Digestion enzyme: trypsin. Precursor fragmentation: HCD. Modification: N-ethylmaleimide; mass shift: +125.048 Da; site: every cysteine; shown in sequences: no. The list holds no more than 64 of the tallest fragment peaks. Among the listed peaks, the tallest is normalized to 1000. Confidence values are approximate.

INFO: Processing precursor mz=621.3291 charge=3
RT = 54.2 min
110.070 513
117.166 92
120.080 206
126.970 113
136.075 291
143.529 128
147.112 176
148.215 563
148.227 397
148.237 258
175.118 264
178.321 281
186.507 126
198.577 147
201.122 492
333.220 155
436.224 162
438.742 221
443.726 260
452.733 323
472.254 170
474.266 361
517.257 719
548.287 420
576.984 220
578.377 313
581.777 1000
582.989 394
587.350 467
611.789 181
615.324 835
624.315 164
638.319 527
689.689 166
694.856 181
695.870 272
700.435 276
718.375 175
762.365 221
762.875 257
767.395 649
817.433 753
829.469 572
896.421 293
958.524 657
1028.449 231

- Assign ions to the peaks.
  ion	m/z
y1 +R	175.12
y4 +EGL	474.27
y5 +L	587.35
y6 +L	700.44
y7 +E	829.47
y8 +E	958.52
y9^2 +H	548.29
y12^2 +PPT	695.87
y14^2 +SR	817.43
y15^3 +L	582.99
b4	472.25
b7 +PPT	767.40
b8^2 +H	452.73
b9^2 +E	517.26
b10^2 +E	581.78
b11^2 +L	638.32
b12^2 +L	694.86
b8-H2O^2	443.73
a2	201.12
precursor-H2O^3	615.32
immonium H	110.07

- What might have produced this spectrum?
  DLSRPPTHEELLEGLR
Confidence: 99%